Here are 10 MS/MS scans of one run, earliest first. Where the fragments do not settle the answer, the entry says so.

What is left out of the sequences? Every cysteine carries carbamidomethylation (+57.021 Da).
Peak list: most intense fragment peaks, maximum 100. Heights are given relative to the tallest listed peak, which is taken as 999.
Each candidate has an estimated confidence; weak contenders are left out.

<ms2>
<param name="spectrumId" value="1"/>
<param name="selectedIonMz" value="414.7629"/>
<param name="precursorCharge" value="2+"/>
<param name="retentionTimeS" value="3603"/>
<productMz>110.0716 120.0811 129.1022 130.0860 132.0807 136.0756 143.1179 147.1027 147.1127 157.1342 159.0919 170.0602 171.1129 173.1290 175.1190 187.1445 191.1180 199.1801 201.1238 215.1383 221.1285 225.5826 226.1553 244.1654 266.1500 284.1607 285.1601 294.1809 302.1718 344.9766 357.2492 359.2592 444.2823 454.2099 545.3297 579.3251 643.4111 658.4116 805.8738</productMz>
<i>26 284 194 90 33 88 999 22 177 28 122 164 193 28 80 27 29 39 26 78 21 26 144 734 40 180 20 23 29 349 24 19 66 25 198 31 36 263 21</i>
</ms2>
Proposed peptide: GILTSLPK
Match probability: 99%
Other contenders: none
Backbone bonds with an ion: 6 of 7
Peaks accounted for: 129.10 (y1-H2O), 130.09 (y1-NH3), 143.12 (a2), 147.11 (y1), 171.11 (b2), 173.13 (internal SL-CO), 187.14 (internal LT-CO), 201.12 (internal SL), 215.14 (internal LT), 226.16 (y2-H2O), 244.17 (y2), 284.16 (internal LTS-H2O), 302.17 (internal LTS), 357.25 (y3), 444.28 (y4), 545.33 (y5), 658.41 (y6)

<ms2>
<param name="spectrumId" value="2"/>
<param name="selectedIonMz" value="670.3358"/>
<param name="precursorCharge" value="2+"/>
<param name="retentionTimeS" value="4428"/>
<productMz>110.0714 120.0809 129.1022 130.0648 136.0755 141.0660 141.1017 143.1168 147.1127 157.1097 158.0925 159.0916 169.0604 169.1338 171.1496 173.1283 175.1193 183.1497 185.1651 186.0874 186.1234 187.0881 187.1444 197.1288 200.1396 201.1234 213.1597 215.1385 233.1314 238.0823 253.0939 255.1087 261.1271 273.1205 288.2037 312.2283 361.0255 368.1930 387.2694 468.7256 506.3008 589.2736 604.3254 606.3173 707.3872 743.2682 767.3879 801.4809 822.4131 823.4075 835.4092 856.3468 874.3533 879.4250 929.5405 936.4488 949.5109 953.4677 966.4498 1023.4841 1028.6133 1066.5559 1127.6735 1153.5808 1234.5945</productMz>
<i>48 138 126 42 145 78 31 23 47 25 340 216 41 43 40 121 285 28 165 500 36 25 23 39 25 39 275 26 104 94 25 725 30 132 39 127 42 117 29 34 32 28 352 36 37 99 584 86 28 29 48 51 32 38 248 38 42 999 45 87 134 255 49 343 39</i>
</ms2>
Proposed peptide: NASIWYGCVLR at M+1
Match probability: 99%
Other contenders: none
Backbone bonds with an ion: 8 of 10
Peaks accounted for: 136.08 (Y immonium), 157.11 (y1-H2O), 158.09 (a2), 159.09 (W immonium), 169.06 (b2-NH3), 173.13 (internal SI-CO), 175.12 (y1), 185.17 (internal VL-CO), 186.09 (b2), 201.12 (internal SI), 213.16 (internal VL), 255.11 (b3-H2O), 273.12 (b3), 288.20 (y2), 368.19 (b4-H2O), 387.27 (y3), 468.73 (y7-NH3++), 604.33 (y5), 767.39 (y6), 936.45 (y7-NH3), 953.47 (y7), 1066.56 (y8), 1153.58 (y9)

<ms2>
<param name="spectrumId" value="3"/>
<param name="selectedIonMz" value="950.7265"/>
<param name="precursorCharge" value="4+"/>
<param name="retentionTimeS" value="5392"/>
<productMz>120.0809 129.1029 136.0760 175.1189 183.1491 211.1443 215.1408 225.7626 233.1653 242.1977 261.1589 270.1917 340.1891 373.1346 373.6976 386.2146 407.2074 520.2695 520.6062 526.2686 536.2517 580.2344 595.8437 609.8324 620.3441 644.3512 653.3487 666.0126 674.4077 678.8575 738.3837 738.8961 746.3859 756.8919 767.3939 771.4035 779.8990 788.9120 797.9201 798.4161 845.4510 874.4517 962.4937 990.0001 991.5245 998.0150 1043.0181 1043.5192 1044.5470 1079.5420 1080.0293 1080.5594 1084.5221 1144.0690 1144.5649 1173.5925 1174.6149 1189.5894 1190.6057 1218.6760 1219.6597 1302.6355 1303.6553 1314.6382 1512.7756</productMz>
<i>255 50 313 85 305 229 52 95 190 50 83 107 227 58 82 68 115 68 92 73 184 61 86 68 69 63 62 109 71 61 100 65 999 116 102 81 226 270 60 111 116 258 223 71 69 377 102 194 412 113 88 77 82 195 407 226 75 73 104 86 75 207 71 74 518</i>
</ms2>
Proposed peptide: RIPGLHQDTSISSTTITDAYEPLEEGLQPLEMTR at M+1
Match probability: 99%
Other contenders: none
Backbone bonds with an ion: 18 of 33
Peaks accounted for: 136.08 (Y immonium), 175.12 (y1), 183.15 (internal IP-CO), 211.14 (internal IP), 215.14 (internal TI), 242.20 (a2), 270.19 (b2), 340.19 (b9+++), 373.70 (y6++), 407.21 (y3), 536.25 (y4), 609.83 (b11++), 644.35 (b12-H2O++), 653.35 (b12++), 674.41 (b6), 738.38 (b14-H2O++), 746.39 (y6), 756.89 (y13++), 788.91 (b15-H2O++), 797.92 (b15++), 798.42 (b15++ 13C), 845.45 (b16-H2O++), 874.45 (y7), 962.49 (b18++), 998.02 (b19++), 1044.55 (y9), 1079.54 (b20++), 1144.07 (b21++), 1144.56 (y20-H2O++), 1173.59 (y10), 1218.68 (b11), 1302.64 (y11), 1512.78 (y13)

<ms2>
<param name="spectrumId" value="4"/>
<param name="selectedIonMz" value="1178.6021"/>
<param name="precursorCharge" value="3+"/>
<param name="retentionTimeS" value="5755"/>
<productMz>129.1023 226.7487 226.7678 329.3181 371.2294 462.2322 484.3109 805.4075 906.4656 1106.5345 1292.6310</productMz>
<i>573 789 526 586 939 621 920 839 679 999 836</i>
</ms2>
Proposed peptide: TVAVIVLDGWGEAKPNEYNAISVAETPVM[+15.9949]DSLK at M+1
Match probability: 55%
Other contenders: none
Peaks accounted for: 129.10 (y1-H2O), 371.23 (b4), 462.23 (internal YNAI), 484.31 (b5), 805.41 (y7), 906.47 (y8), 1106.53 (y10), 1292.63 (y12)

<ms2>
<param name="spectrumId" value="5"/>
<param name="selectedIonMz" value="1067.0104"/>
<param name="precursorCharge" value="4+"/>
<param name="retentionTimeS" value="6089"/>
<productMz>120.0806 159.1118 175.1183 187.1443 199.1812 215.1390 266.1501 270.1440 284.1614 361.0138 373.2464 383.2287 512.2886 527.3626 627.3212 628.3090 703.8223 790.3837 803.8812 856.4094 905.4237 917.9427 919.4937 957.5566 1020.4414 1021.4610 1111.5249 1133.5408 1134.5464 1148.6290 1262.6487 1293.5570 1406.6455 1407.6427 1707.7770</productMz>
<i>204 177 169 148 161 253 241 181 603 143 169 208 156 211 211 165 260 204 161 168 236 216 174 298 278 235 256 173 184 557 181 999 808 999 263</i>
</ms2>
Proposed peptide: LTSVFGGAAEPPKGGNPDSNTLISDMTTVICLDDYHSLDR at M+1
Match probability: 85%
Other contenders: none
Backbone bonds with an ion: 10 of 39
Peaks accounted for: 120.08 (F immonium), 175.12 (y1), 187.14 (a2), 215.14 (b2), 284.16 (b3-H2O), 383.23 (b4-H2O), 627.32 (y5), 703.82 (y11++), 790.38 (y6), 803.88 (y13++), 905.42 (y7), 1020.44 (y8), 1293.56 (y10), 1406.65 (y11), 1407.64 (y11 13C), 1707.78 (y14)

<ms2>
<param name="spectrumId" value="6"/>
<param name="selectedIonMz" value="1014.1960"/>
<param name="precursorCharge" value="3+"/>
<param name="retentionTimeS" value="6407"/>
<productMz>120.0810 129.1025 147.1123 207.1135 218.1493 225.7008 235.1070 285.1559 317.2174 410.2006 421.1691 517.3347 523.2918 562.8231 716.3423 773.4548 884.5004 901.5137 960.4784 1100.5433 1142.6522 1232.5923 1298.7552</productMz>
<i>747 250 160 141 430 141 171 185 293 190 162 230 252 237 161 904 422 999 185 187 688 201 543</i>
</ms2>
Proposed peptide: AGLANLYQEASM[+15.9949]LSFEGVQIQGAQSIVAK at M+1
Match probability: 90%
Other contenders: none
Backbone bonds with an ion: 9 of 28
Peaks accounted for: 120.08 (F immonium), 129.10 (y1-H2O), 147.11 (y1), 207.11 (internal SF-CO), 218.15 (y2), 235.11 (internal SF), 285.16 (internal GVQ), 317.22 (y3), 410.20 (b5-NH3), 421.17 (internal YQE), 517.33 (y5), 523.29 (b6-NH3), 562.82 (y11-H2O++), 773.45 (y8), 901.51 (y9), 960.48 (b9), 1100.54 (b11-H2O), 1142.65 (y11), 1298.76 (y13)

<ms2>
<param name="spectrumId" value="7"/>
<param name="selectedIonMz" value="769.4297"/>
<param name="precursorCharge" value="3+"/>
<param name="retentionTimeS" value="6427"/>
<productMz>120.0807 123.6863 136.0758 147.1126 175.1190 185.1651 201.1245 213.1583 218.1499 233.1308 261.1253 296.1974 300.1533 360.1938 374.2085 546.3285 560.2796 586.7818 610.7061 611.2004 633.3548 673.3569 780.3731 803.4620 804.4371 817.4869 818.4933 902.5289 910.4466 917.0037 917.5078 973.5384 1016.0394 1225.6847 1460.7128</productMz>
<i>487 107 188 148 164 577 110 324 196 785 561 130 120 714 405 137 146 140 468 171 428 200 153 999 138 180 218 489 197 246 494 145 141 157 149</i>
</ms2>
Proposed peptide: IVM[+15.9949]LPYLAYGHITPFLELAK at M+1
Match probability: 90%
Other contenders: none
Backbone bonds with an ion: 8 of 19
Peaks accounted for: 120.08 (F immonium), 136.08 (Y immonium), 147.11 (y1), 185.17 (a2), 201.12 (y2-NH3), 213.16 (b2), 218.15 (y2), 296.20 (b3-CH4SO), 360.19 (b3), 374.21 (internal LPY), 817.49 (y7), 818.49 (y7 13C), 917.00 (y16++), 917.51 (b8), 973.54 (y17++), 1225.68 (y11)

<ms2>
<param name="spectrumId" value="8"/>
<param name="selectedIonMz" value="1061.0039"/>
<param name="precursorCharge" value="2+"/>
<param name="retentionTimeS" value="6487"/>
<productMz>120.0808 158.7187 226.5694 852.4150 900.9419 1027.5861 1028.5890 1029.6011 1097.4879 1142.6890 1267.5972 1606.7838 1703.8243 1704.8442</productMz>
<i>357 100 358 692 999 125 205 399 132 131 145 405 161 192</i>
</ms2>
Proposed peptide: DGFPPPIEGLNSCWDIFR at M+1
Match probability: 90%
Other contenders: none
Backbone bonds with an ion: 5 of 17
Peaks accounted for: 120.08 (F immonium), 852.42 (y14++), 900.94 (y15++), 1097.49 (y8), 1267.60 (y10), 1606.78 (y13), 1703.82 (y14)

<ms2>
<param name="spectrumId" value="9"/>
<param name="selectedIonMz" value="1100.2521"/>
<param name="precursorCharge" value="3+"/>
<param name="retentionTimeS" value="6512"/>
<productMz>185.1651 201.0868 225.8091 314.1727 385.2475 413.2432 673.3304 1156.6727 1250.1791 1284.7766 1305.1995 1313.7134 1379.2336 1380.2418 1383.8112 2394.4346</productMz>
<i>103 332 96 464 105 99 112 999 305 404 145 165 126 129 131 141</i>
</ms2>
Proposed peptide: EALVEMQADESEGADILLVKPGLPYLDIIR at M+1
Match probability: 35%
Other contenders: EALVEMQ[+0.9840]ADESEGADILLVKPGLPYLDIIR - 25%
The extra dalton could be deamidation or an isotope peak.
Peaks accounted for for the leading candidate: 201.09 (b2), 314.17 (b3), 385.25 (a4), 413.24 (b4), 673.33 (b6), 1156.67 (y10), 1284.78 (y11), 1383.81 (y12)

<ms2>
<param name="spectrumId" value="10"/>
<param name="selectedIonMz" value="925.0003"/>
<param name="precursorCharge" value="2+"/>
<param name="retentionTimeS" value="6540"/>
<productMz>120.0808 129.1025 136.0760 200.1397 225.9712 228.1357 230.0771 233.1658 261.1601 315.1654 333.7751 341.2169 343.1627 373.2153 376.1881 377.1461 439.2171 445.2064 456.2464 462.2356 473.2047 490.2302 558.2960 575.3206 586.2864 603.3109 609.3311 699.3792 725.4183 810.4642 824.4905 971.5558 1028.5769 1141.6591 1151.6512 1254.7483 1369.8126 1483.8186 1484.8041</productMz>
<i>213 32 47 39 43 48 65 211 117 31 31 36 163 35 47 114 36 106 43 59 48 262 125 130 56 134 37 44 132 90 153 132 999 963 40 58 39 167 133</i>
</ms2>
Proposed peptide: unidentified

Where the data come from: Material from Solanum lycopersicum was analysed. Sample conditions: strain: Micro-Tom; material: stamens from 10 mm floral buds. The sample was digested using trypsin. Acquired on Q Exactive.